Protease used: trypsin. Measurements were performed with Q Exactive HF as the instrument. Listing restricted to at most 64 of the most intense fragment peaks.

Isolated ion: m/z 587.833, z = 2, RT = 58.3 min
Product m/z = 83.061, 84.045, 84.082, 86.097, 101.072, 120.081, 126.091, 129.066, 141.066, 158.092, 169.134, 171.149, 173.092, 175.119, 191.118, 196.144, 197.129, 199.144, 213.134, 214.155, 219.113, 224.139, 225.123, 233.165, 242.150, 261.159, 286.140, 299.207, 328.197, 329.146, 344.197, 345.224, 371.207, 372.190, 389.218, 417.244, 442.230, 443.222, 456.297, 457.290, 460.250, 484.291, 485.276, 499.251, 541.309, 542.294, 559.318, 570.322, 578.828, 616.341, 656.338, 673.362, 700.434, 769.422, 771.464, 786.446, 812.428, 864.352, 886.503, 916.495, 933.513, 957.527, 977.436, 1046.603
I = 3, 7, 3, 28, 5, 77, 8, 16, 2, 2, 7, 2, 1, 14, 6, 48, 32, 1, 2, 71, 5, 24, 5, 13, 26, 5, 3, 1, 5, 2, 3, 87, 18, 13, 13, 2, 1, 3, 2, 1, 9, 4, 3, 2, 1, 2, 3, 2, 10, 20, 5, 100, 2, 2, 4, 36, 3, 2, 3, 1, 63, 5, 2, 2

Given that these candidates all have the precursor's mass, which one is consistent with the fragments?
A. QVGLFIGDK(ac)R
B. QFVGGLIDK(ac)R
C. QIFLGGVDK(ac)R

C - QIFLGGVDK(ac)R.

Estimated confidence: very strong
Fragment ions:
673.362: y6
345.224: y2
120.081: Imm-F
214.155: a2
933.513: y8
786.446: y7
86.097: Imm-L/I
242.150: b2
224.139: b2-H2O
616.341: b6
371.207: b3-H2O
175.119: y1
233.165: IF-CO internal
389.218: b3
372.190: b3-NH3
578.828: prec-H2O^2
460.250: y3
126.091: Imm-K(ac)-NH3
84.045: Imm-Q-NH3
101.072: a1
328.197: y2-NH3
261.159: IF internal
656.338: y6-NH3
225.123: b2-NH3
484.291: b4-H2O
443.222: y3-NH3
286.140: DK(ac) internal
559.318: b5
812.428: b8-H2O
485.276: b4-NH3
158.092: y1-NH3
329.146: GGVD internal
1046.603: y9
542.294: b5-NH3
769.422: y7-NH3
541.309: b5-H2O
916.495: y8-NH3
442.230: GVDK(ac) internal